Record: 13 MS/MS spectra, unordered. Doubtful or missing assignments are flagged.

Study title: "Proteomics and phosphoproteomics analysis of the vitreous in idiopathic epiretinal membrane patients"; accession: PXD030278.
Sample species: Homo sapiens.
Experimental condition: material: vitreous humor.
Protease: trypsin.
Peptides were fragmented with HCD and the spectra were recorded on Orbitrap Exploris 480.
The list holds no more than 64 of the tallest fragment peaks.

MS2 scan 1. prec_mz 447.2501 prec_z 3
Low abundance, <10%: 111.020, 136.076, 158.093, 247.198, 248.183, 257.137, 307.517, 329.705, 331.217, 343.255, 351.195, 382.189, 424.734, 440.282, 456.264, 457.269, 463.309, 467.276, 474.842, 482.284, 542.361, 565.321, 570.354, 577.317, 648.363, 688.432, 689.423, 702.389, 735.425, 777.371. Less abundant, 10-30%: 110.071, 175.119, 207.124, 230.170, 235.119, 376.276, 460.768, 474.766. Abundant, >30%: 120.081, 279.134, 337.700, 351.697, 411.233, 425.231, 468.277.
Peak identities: 110.071 [immonium H], 120.081 [immonium F], 136.076 [immonium Y], 207.124 [internal-HP-CO], 230.170 [tag ion], 235.119 [internal-HP], 279.134 [y2], 331.217 [b1], 351.697 [b4^2+], 382.189 [internal-PHF], 425.231 [b5^2+], 440.282 [a2], 468.277 [b2], 474.766 [b6^2+], 702.389 [b4]
Match: [TMT6plex]-THPHFVIPY - almost certain, 99%
Precursor error: -0.2 ppm
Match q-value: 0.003
Neutral mass: 1338.728 Da

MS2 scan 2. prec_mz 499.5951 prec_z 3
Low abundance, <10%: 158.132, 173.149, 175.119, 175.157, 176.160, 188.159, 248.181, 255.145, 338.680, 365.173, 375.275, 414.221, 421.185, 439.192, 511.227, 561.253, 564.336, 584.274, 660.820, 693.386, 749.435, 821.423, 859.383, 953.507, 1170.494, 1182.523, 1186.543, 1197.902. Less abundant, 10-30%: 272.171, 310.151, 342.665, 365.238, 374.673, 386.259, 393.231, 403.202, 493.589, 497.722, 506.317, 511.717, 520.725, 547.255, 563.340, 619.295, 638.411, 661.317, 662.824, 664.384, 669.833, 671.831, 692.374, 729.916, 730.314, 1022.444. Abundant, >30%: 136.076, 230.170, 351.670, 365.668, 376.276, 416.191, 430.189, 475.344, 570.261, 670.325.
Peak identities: 136.076 [immonium Y], 230.170 [tag ion], 365.238 [a1], 376.276 [y1], 393.231 [b1], 475.344 [y2], 493.589 [precursor-H2O^3+], 506.317 [b2], 563.340 [b3], 638.411 [y3], 730.314 [b4], 749.435 [y4-H2O], 859.383 [b5], 1022.444 [b6]
Match: [TMT6plex]-YLGEEYVK[TMT6plex] + a calcium ion in place of two protons (+37.947 Da) (site open) - highly likely, 90%
Neutral mass: 1495.763 Da

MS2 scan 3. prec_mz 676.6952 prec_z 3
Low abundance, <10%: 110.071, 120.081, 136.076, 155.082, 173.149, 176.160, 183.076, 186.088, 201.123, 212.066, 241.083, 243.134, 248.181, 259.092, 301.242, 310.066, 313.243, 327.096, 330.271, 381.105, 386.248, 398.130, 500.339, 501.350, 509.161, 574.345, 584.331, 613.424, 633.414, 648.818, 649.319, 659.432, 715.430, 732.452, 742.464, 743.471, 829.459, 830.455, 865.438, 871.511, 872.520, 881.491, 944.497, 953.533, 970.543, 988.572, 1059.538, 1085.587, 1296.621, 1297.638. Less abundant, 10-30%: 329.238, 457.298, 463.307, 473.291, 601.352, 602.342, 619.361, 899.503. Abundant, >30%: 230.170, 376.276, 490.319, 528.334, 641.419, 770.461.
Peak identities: 186.088 [internal-AN], 212.066 [internal-NN[Ammonia-loss]], 230.170 [tag ion], 241.083 [internal-EE-H2O], 243.134 [internal-LE], 259.092 [internal-EE], 301.242 [a1], 327.096 [internal-NN[Ammonia-loss]D], 329.238 [b1], 376.276 [y1], 398.130 [internal-ANN[Ammonia-loss]D], 457.298 [b2], 473.291 [y2-NH3], 490.319 [y2], 500.339 [a3], 528.334 [b3], 601.352 [y3-H2O], 613.424 [a4], 619.361 [y3], 641.419 [b4], 732.452 [y4], 742.464 [a5], 770.461 [b5], 829.459 [y5-H2O], 871.511 [a6], 872.520 [a6 iso1], 881.491 [b6-H2O], 899.503 [b6], 944.497 [y6], 970.543 [b7], 1296.621 [b10]
Match: [TMT6plex]-VQALEEANN[Ammonia-loss]DLENK[TMT6plex] - about even, 45%; else [TMT6plex]-VQALEEAN[Ammonia-loss]NDLENK[TMT6plex] - less likely, 25%
The site of the modification is ambiguous.
Neutral mass: 2027.064 Da

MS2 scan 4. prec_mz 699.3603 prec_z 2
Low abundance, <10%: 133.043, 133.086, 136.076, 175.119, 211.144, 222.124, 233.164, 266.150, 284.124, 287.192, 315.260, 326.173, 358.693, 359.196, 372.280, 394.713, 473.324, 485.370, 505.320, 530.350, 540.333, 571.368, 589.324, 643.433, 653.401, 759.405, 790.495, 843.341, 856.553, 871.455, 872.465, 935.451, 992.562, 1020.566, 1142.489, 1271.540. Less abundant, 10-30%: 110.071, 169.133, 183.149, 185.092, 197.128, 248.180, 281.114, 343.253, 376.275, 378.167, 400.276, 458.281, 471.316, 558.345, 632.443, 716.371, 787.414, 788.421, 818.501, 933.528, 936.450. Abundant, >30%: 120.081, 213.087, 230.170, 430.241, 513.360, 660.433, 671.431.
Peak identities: 120.081 [immonium F], 230.170 [tag ion], 281.114 [y2], 315.260 [a1], 343.253 [b1], 378.167 [y3], 471.316 [b2], 530.350 [a3], 540.333 [b3-H2O], 558.345 [b3], 643.433 [a4], 671.431 [b4], 818.501 [b5], 933.528 [b6], 992.562 [a7], 1020.566 [b7]
Match: [TMT6plex]-LQSLFDSPDF - almost certain, 99%
Precursor error: -1.2 ppm
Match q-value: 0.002
Neutral mass: 1396.706 Da

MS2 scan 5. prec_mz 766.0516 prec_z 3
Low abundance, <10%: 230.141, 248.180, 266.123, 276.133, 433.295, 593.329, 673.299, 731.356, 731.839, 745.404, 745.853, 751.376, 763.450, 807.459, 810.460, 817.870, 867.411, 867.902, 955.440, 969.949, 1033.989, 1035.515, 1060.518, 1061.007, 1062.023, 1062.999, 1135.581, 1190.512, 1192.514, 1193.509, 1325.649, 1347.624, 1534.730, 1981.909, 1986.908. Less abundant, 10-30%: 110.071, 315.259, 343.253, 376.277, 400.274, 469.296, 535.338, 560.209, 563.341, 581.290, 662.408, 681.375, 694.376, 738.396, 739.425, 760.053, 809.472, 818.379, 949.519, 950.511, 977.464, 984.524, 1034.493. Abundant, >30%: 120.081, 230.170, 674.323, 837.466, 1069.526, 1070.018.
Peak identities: nothing assigned
Match: no reliable match
Neutral mass: 2295.133 Da

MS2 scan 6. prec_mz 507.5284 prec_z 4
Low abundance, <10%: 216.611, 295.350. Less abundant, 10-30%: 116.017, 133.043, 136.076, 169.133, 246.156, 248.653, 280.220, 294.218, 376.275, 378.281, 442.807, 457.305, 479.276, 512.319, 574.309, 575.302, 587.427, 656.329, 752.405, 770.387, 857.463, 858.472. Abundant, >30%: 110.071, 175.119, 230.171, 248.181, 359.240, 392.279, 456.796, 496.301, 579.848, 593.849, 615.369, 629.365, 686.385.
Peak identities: 110.071 [immonium H], 133.043 [immonium C(cam)], 136.076 [immonium Y], 175.119 [y1], 230.171 [tag ion], 246.156 [y2], 248.653 [y4^2+], 294.218 [b1^2+], 359.240 [y3], 392.279 [b3^2+], 456.796 [b4^2+], 479.276 [y4-NH3], 496.301 [y4], 512.319 [b5^2+], 587.427 [b1], 593.849 [b6^2+], 629.365 [b7^2+], 656.329 [y5], 686.385 [b8^2+]
Match: [TMT6plex]-K[TMT6plex]PVEE[Dehydrated]YANC[Carbamidomethyl]HLAR - highly likely, 85%; else [TMT6plex]-K[TMT6plex]PVE[Dehydrated]EYANC[Carbamidomethyl]HLAR - less likely, 5%
The site of the modification is ambiguous.
Precursor error: +1.0 ppm
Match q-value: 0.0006
Neutral mass: 2026.084 Da

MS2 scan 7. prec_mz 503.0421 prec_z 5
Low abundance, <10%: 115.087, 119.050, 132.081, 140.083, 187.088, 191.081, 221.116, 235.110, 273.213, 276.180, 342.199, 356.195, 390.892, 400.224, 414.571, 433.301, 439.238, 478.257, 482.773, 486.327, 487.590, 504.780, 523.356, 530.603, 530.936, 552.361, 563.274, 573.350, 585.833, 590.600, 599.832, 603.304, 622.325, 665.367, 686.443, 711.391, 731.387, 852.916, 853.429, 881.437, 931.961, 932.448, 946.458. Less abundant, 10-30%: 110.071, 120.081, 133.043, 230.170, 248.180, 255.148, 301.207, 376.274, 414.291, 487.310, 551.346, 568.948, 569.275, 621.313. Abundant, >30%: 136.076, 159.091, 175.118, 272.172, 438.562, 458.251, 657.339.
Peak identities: 110.071 [immonium H], 120.081 [immonium F], 133.043 [immonium C(cam)], 136.076 [immonium Y], 159.091 [immonium W], 175.118 [y1], 221.116 [y3-NH3^2+], 230.170 [tag ion], 255.148 [y2-NH3], 272.172 [y2], 273.213 [a1], 276.180 [b3^2+], 301.207 [b1], 356.195 [b4^2+], 400.224 [b8^3+], 414.291 [b2], 438.562 [b9^3+], 458.251 [y3], 482.773 [b6^2+], 487.590 [b10^3+], 523.356 [a3], 530.603 [b11^3+], 530.936 [b11^3+ iso1], 551.346 [b3], 568.948 [b12^3+], 599.832 [b8^2+], 603.304 [y4-H2O], 621.313 [y4], 657.339 [b9^2+], 711.391 [b4], 852.916 [b12^2+], 881.437 [b13^2+]
Match: [TMT6plex]-AIHC[Carbamidomethyl]PRPHDFEN[Deamidated]GEYWPR - highly likely, 90%
Precursor error: -0.5 ppm
Neutral mass: 2510.174 Da

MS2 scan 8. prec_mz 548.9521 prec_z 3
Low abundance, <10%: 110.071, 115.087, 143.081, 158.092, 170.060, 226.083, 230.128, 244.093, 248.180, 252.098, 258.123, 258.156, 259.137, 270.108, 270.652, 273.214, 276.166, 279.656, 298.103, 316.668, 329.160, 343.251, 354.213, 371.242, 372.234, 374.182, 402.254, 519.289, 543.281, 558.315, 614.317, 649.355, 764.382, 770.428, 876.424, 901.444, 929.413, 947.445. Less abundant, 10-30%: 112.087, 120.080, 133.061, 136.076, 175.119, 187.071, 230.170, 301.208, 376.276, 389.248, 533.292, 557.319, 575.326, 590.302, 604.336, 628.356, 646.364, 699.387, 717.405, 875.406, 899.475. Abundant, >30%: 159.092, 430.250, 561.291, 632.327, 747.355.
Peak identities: nothing assigned
Match: not identified
Neutral mass: 1643.834 Da

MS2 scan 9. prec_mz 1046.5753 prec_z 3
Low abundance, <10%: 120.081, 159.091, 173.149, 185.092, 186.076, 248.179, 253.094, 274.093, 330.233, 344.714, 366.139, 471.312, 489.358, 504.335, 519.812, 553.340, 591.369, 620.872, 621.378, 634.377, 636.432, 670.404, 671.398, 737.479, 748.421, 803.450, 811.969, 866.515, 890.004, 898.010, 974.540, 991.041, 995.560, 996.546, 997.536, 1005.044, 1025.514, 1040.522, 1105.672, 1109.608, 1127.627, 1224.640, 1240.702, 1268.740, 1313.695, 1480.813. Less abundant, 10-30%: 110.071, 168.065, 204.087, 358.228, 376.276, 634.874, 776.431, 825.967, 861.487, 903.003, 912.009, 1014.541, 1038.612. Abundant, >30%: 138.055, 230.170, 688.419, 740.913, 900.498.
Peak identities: 159.091 [immonium W], 185.092 [internal-PS], 230.170 [tag ion], 330.233 [a1], 344.714 [y4^2+], 358.228 [b1], 376.276 [y1], 471.312 [b2], 504.335 [y2], 553.340 [b5^2+], 591.369 [y3], 634.377 [b3], 634.874 [b6^2+], 670.404 [y4-H2O], 671.398 [y4-NH3], 688.419 [y4], 740.913 [b8^2+], 748.421 [b4], 776.431 [b9^2+], 803.450 [y5], 825.967 [b10^2+], 861.487 [b11^2+], 900.498 [y6], 903.003 [b12-H2O^2+], 912.009 [b12^2+], 1005.044 [b13^2+], 1014.541 [y7], 1105.672 [b5], 1109.608 [y8-H2O], 1127.627 [y8], 1224.640 [b17^2+], 1268.740 [b6], 1313.695 [y9], 1480.813 [b8]
Match: [TMT6plex]-QLYNK[TMT6plex]YPDAVATWLNPDPSQK[TMT6plex] as its M+2 isotope - almost certain, 99%
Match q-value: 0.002
Neutral mass: 3136.704 Da (M+2 peak)

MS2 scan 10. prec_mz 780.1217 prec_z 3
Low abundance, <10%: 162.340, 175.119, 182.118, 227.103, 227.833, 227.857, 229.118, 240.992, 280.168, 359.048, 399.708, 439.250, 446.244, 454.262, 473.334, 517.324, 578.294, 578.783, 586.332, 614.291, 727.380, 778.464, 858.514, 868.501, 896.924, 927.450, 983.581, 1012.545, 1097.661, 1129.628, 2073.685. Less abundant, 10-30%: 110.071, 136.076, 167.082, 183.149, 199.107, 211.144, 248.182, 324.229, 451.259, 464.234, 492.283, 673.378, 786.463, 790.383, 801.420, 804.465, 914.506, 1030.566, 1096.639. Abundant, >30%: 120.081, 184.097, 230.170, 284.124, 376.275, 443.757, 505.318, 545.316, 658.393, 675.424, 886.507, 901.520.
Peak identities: 183.149 [internal-PL-CO], 199.107 [internal-EP-CO], 211.144 [internal-PL], 227.103 [internal-EP], 229.118 [internal-VE], 230.170 [tag ion], 284.124 [internal-PEG], 324.229 [internal-PLL], 376.275 [y1], 443.757 [b5^2+], 446.244 [b2], 451.259 [y6^2+], 492.283 [b6^2+], 505.318 [y2], 545.316 [b3], 658.393 [b4], 675.424 [y4], 804.465 [y5], 858.514 [a5], 868.501 [b5-H2O], 886.507 [b5], 901.520 [y6], 1012.545 [y7-H2O], 1030.566 [y7], 1096.639 [b7], 1129.628 [y8]
Match: [TMT6plex]-DTVIK[Succinyl]PLLVEPEGLEK[TMT6plex] - highly likely, 90%
Precursor error: -0.7 ppm
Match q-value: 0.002
Neutral mass: 2337.343 Da

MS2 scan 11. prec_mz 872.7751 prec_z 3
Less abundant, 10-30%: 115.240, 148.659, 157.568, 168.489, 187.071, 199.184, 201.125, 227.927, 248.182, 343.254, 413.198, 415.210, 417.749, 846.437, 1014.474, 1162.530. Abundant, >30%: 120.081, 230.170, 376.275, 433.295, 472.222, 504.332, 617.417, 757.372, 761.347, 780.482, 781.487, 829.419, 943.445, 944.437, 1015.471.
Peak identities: 120.081 [immonium F], 187.071 [internal-GE], 201.125 [internal-SL], 230.170 [tag ion], 343.254 [b1], 376.275 [y1], 433.295 [y2], 504.332 [y3], 617.417 [y4], 757.372 [b5], 780.482 [y5], 943.445 [b7], 1014.474 [b8]
Match: [TMT6plex]-IMN[Ammonia-loss]GEADAM[Oxidation]SLDGGFVYIAGK[TMT6plex] - less likely, 35%
Neutral mass: 2615.303 Da

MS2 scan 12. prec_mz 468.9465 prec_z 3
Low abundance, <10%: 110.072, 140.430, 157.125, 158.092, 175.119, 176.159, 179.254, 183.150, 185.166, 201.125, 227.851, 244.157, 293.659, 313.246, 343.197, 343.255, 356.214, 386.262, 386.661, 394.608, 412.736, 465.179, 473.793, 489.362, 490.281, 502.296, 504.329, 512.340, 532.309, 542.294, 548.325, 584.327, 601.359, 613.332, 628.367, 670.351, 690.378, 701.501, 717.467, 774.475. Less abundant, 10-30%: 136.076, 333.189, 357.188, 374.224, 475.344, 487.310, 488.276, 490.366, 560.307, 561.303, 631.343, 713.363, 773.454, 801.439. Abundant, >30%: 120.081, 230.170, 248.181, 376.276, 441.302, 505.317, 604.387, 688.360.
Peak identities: nothing assigned
Match: no peptide assigned
Neutral mass: 1403.818 Da

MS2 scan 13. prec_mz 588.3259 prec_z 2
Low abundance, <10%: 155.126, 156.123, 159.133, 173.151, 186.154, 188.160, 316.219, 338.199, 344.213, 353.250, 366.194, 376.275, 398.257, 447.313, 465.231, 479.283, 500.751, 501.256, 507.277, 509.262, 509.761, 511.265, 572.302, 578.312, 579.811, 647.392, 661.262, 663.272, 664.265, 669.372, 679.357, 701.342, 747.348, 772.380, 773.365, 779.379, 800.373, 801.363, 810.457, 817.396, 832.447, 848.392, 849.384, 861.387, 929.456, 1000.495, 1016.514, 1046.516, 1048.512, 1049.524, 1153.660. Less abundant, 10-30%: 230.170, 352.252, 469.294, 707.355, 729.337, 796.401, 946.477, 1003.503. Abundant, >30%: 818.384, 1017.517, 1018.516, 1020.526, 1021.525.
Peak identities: 230.170 [tag ion], 316.219 [a2], 344.213 [b2], 376.275 [y1], 447.313 [y2], 479.283 [a3], 507.277 [b3], 578.312 [b4], 579.811 [precursor-NH3^2+], 669.372 [y4], 701.342 [a5], 729.337 [b5], 772.380 [a6], 800.373 [b6]
Match: [TMT6plex]-GGYAEAK[TMT6plex] + a sodium ion in place of a proton (+21.982 Da) (site open) - less likely, 30%; else [TMT6plex]-GGYAAEK[TMT6plex] with a sodium ion in place of a proton (+21.982 Da); the site is not settled - less likely, 10%
These differ by one swap of neighbours.
Neutral mass: 1174.637 Da